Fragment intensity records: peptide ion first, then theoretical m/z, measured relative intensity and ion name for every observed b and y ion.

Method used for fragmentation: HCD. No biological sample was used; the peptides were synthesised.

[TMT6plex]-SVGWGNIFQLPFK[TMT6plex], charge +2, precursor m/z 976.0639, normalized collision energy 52
mass=317.202, height=1.000 [b1]
mass=376.276, height=0.290 [y1]
mass=416.271, height=0.370 [b2]
mass=473.292, height=0.490 [b3]
mass=523.344, height=0.090 [y2]
mass=620.397, height=0.130 [y3]
mass=659.371, height=0.130 [b4]
mass=716.393, height=0.190 [b5]
mass=733.481, height=0.010 [y4]
mass=830.436, height=0.290 [b6]
mass=943.520, height=0.030 [b7]

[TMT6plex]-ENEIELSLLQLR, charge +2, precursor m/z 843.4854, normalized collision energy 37
mass=175.119, height=0.969 [y1]
mass=288.203, height=0.188 [y2]
mass=359.213, height=0.781 [b1]
mass=416.262, height=0.156 [y3]
mass=473.256, height=0.344 [b2]
mass=529.346, height=0.125 [y4]
mass=602.298, height=1.000 [b3]
mass=642.430, height=0.125 [y5]
mass=715.382, height=0.594 [b4]
mass=729.462, height=0.281 [y6]
mass=842.546, height=0.531 [y7]
mass=957.509, height=0.406 [b6]
mass=971.588, height=0.406 [y8]
mass=1044.541, height=0.562 [b7]
mass=1084.672, height=0.438 [y9]
mass=1157.625, height=0.281 [b8]
mass=1213.715, height=0.156 [y10]
mass=1270.709, height=0.250 [b9]
mass=1327.758, height=0.406 [y11]
mass=1398.768, height=0.094 [b10]

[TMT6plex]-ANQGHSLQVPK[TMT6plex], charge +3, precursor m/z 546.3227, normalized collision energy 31
mass=237.168, height=0.040 [y2 2+]
mass=369.198, height=0.210 [b5 2+]
mass=376.276, height=0.080 [y1]
mass=412.714, height=0.410 [b6 2+]
mass=469.256, height=0.180 [b7 2+]
mass=473.328, height=1.000 [y2]
mass=533.286, height=0.800 [b8 2+]
mass=543.309, height=0.030 [b3]
mass=572.397, height=0.150 [y3]
mass=582.820, height=0.240 [b9 2+]
mass=600.330, height=0.120 [b4]
mass=700.456, height=0.120 [y4]
mass=737.389, height=0.070 [b5]
mass=813.540, height=0.070 [y5]
mass=824.421, height=0.020 [b6]
mass=900.572, height=0.060 [y6]
mass=937.505, height=0.020 [b7]
mass=1065.564, height=0.020 [b8]

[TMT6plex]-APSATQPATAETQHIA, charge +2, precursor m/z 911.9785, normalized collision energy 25
mass=301.207, height=0.170 [b1]
mass=340.198, height=0.150 [y3]
mass=468.257, height=0.030 [y4]
mass=569.304, height=0.050 [y5]
mass=698.347, height=0.030 [y6]
mass=769.384, height=0.020 [y7]
mass=785.435, height=0.190 [b6]
mass=810.913, height=0.950 [b14 2+]
mass=867.455, height=1.000 [b15 2+]
mass=953.525, height=0.040 [b8]
mass=1038.521, height=0.090 [y10]
mass=1054.573, height=0.040 [b9]
mass=1125.610, height=0.040 [b10]
mass=1254.653, height=0.050 [b11]
mass=1355.700, height=0.050 [b12]
mass=1483.759, height=0.140 [b13]
mass=1522.750, height=0.090 [y15]

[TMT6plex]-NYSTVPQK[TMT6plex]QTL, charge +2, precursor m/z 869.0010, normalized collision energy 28
mass=344.213, height=0.333 [b1]
mass=507.276, height=0.167 [b2]
mass=688.901, height=0.333 [b8 2+]
mass=695.356, height=0.333 [b4]
mass=752.930, height=0.500 [b9 2+]
mass=794.425, height=0.833 [b5]
mass=803.454, height=0.500 [b10 2+]
mass=943.577, height=1.000 [y6]

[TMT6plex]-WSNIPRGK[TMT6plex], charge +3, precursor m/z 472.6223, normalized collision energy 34
mass=343.729, height=0.100 [y4 2+]
mass=376.276, height=0.270 [y1]
mass=416.250, height=0.150 [b1]
mass=433.297, height=0.370 [y2]
mass=457.293, height=0.080 [y6 2+]
mass=492.285, height=0.140 [b6 2+]
mass=500.809, height=0.320 [y7 2+]
mass=503.282, height=0.160 [b2]
mass=589.398, height=0.110 [y3]
mass=617.324, height=1.000 [b3]
mass=686.451, height=0.050 [y4]
mass=730.409, height=0.250 [b4]

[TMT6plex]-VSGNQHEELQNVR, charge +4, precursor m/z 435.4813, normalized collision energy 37
mass=175.119, height=0.750 [y1]
mass=258.648, height=0.010 [y4 2+]
mass=274.187, height=0.400 [y2]
mass=388.230, height=0.980 [y3]
mass=416.271, height=0.060 [b2]
mass=426.730, height=0.540 [b6 2+]
mass=473.292, height=0.060 [b3]
mass=491.251, height=1.000 [b7 2+]
mass=512.762, height=0.040 [y8 2+]
mass=516.289, height=0.350 [y4]
mass=555.773, height=0.840 [b8 2+]
mass=587.335, height=0.120 [b4]
mass=612.315, height=0.110 [b9 2+]
mass=629.373, height=0.070 [y5]
mass=715.394, height=0.400 [b5]
mass=758.416, height=0.080 [y6]
mass=852.453, height=0.100 [b6]
mass=887.458, height=0.110 [y7]
mass=1024.517, height=0.020 [y8]

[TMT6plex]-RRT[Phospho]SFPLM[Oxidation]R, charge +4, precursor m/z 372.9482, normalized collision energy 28
mass=175.119, height=0.110 [y1]
mass=241.800, height=0.060 [b3 3+]
mass=266.649, height=0.170 [y4 2+]
mass=270.811, height=0.100 [b4 3+]
mass=271.690, height=0.040 [b2 2+]
mass=322.154, height=0.270 [y2]
mass=352.185, height=0.010 [b6 3+]
mass=362.197, height=0.030 [b3 2+]
mass=405.713, height=0.250 [b4 2+]
mass=435.238, height=0.230 [y3]
mass=479.247, height=1.000 [b5 2+]
mass=532.291, height=0.250 [y4]
mass=584.315, height=0.010 [b7 2+]

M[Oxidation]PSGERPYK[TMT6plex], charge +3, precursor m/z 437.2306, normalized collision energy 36
mass=245.095, height=0.060 [b2]
mass=318.700, height=0.150 [y3 2+]
mass=376.276, height=0.600 [y1]
mass=396.750, height=0.240 [y4 2+]
mass=461.271, height=0.140 [y5 2+]
mass=489.782, height=0.470 [y6 2+]
mass=533.298, height=1.000 [y7 2+]
mass=539.339, height=0.260 [y2]
mass=581.825, height=0.900 [y8 2+]
mass=636.392, height=0.630 [y3]

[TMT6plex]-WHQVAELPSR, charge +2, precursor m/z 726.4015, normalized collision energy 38
mass=175.119, height=1.000 [y1]
mass=359.204, height=0.370 [y3]
mass=416.250, height=0.700 [b1]
mass=426.240, height=0.260 [b5 2+]
mass=472.288, height=0.880 [y4]
mass=553.308, height=0.460 [b2]
mass=672.367, height=0.380 [y6]
mass=681.367, height=0.440 [b3]
mass=771.436, height=0.580 [y7]
mass=780.435, height=0.350 [b4]
mass=899.495, height=0.390 [y8]
mass=980.515, height=0.530 [b6]
mass=1036.553, height=0.890 [y9]
mass=1093.599, height=0.300 [b7]